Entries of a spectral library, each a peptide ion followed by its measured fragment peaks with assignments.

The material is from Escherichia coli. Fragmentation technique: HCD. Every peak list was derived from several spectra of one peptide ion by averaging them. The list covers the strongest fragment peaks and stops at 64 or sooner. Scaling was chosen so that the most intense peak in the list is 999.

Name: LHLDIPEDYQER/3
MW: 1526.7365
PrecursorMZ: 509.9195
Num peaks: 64
110.072 318 imm. H
120.081 300
129.102 448
130.086 93
136.076 433 imm. Y
141.102 113
147.113 101
155.118 79
157.097 70
157.133 278
166.061 102
169.097 142
175.087 118
175.119 332 y1+
185.128 80
199.108 156 internal PE-CO
201.123 67
203.120 69
204.135 88
214.118 65
223.155 97 a2+
225.098 144
227.102 201 internal PE
234.124 132
246.127 91
251.104 101
251.150 587 b2+
304.161 165 y2+
319.160 58
324.167 62
342.129 232 internal PED
345.212 58
364.234 195 b3+
366.177 151 internal HLD
394.171 87
415.193 138 y3-NH3+
418.236 90
432.219 407 y3+
451.267 67 a4+
459.700 172 y7-H2O++
468.706 237 y7++
479.261 999 b4+
492.239 85
507.256 65
531.325 122
564.351 327 a5+
565.294 55
592.345 999 b5+
595.282 605 y4+
603.334 98
618.331 102
639.308 81 y10++
696.337 162
701.431 63
710.309 864 y5+
734.372 61
747.405 66
767.374 182
788.460 72
821.340 301 y6-H2O+
835.421 241
839.351 445 y6+
864.427 105
936.404 115 y7+
P(correct): 99%

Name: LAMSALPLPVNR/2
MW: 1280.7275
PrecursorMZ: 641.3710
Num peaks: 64
96.391 42
102.055 43
104.053 280 imm. M
110.071 134
112.051 64
112.087 58 imm. R-NH3
115.087 40
116.071 41
120.081 863
127.087 59
129.102 83
136.062 82
136.075 59
147.113 58
152.057 58
157.133 328 a2+
158.092 95 y1-NH3+
159.092 165
169.133 101
175.119 377 y1+
177.102 127
183.149 156
185.128 281 b2+
197.128 94
201.069 61
201.123 121
203.085 40
205.097 711
219.079 54
229.131 50
231.113 62
242.076 44
246.156 187
254.150 123 internal SAL-H2O
271.147 49 y2-H2O+
272.106 223
272.134 95 y2-NH3+
272.160 114 internal SAL
276.134 330
311.171 70 internal PVN
325.187 118
343.144 79
343.197 91
361.223 39
367.234 41
375.202 58
389.145 65
425.250 42
468.254 190 y4-NH3+
474.238 49 b5+
485.283 201 y4+
506.238 61
678.394 61 y6-NH3+
692.317 293
695.419 999 y6+
807.342 95
808.503 160 y7+
879.541 86 y8+
894.376 362
966.571 132 y9+
1007.458 90
1078.497 41
1097.608 42 y10+
1135.519 62
P(correct): 99%

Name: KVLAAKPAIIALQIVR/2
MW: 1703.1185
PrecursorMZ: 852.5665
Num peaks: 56
120.081 50
121.516 24
121.524 58
121.634 19
129.092 19
129.102 589
129.127 11
136.075 83
147.113 11
155.118 178
158.092 12 y1-NH3+
158.868 12
175.119 66 y1+
183.149 53
185.164 18
187.143 14
197.165 94
200.139 211 internal AK
200.176 25 a2+
210.161 30 b2-H2O+
211.144 16 b2-NH3+
212.896 13
228.135 15
228.168 13 b2+
256.164 23 internal LAA
271.176 22 internal AAK
271.211 58
284.198 18 internal VLA
313.258 18 a3+
323.243 19 b3-H2O+
339.237 25
341.253 76 b3+
370.243 24 y3-NH3+
384.256 21 internal LAAK
384.299 48 a4+
387.270 16 y3+
412.291 141 b4+
455.332 131 a5+
465.316 16 b5-H2O+
483.328 243 b5+
611.423 264 b6+
699.451 27 y6+
776.596 15
812.534 50 y7+
996.662 26 y9+
1046.173 16
1061.332 16
1093.468 27
1093.709 999 y10+
1093.903 23
1221.804 139 y11+
1222.410 16
1292.841 107 y12+
1363.874 70 y13+
1476.952 21 y14+
1477.985 17
P(correct): 99%